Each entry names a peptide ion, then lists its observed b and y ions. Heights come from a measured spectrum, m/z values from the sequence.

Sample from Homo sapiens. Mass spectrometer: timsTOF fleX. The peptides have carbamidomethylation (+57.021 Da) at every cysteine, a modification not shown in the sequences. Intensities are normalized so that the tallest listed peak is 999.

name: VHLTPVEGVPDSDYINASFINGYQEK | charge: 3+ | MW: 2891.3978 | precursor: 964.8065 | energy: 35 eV
#mz|Relative|label
276.1554|427|y2
404.2140|391|y3
417.2294|538|b8++
451.2664|485|b4
466.7636|543|b9++
567.2773|304|y4
578.7853|608|y10++
616.3195|362|b12++
624.2988|380|y5
635.8068|573|y11++
673.8329|82|b13++
692.3488|584|y12++
738.3417|374|y6
755.3646|683|b14++
773.8804|648|y13++
811.9067|999|b15++
833.4516|58|b8
851.4258|625|y7
868.9282|427|b16++
904.4467|806|b17++
932.5200|853|b9
947.9627|666|b18++
980.9498|543|y17++
998.4942|491|y8
1021.4969|427|b19++
1029.5728|368|b10
1078.0389|783|b20++
1085.5262|391|y9
1245.1028|403|b23++
1270.6062|473|y11
1272.1005|409|y23++
1309.1321|543|b24++
1346.6587|64|b13
//

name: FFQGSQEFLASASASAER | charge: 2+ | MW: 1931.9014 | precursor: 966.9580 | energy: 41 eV
#mz|Relative|label
375.1987|641|y3
423.2027|914|b3
462.2307|698|y4
480.2242|631|b4
620.2998|452|y6
691.3369|744|y7
778.3690|763|y8
824.3574|565|b7
849.4061|999|y9
962.4902|867|y10
971.4258|631|b8
1084.5098|547|b9
1109.5586|547|y11
1155.5470|707|b10
1238.6012|368|y12
1242.5790|716|b11
1558.7173|462|b15
//

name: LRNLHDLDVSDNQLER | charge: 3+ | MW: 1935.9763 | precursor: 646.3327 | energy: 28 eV
#mz|Relative|label
375.2063|372|b6++
417.2456|189|y3
431.7483|321|b7++
480.7409|350|y8++
489.2618|999|b8++
497.3194|211|b4
538.7960|328|b9++
545.3042|98|y4
582.3120|170|b10++
634.3784|328|b5
639.8255|321|b11++
659.3471|233|y5
696.8469|290|b12++
720.8393|290|y12++
749.4053|277|b6
760.8762|246|b13++
774.3741|217|y6
777.3813|252|y13++
817.4183|72|b14++
861.4061|173|y7
862.4894|85|b7
881.9396|325|b15++
960.4745|202|y8
977.5163|230|b8
1075.5015|132|y9
1076.5847|110|b9
1163.6167|82|b10
1188.5854|224|y10
1278.6437|142|b11
1303.6124|47|y11
//

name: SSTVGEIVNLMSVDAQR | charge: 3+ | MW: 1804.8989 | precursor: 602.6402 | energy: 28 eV
#mz|Relative|label
374.2146|97|y3
460.2369|399|y8++
489.2416|569|y4
561.2515|225|b6
588.3100|469|y5
674.3356|263|b7
675.3420|472|y6
765.9009|217|y14++
806.3825|999|y7
887.4469|279|b9
919.4666|294|y8
1000.5309|279|b10
1033.5095|260|y9
1132.5779|159|y10
1432.6989|39|b14
//

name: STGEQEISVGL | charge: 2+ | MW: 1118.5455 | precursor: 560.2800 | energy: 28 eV
#mz|Relative|label
288.1918|786|y3
375.1510|647|b4
375.2238|537|y4
488.3079|611|y5
503.2096|601|b5
617.3505|647|y6
632.2522|731|b6
745.3363|999|b7
832.3683|453|b8
931.4367|527|b9
988.4582|204|b10
//

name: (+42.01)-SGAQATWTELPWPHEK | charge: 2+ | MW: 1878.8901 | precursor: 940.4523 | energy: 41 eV
#mz|Relative|label
276.1554|593|y2
413.2143|443|y3
510.2671|999|y4
696.3464|466|y5
793.3992|931|y6
906.4832|406|y7
1035.5258|481|y8
1087.5055|601|b10
1136.5735|210|y9
1322.6528|75|y10
1423.7004|330|y11
1494.7375|278|y12
//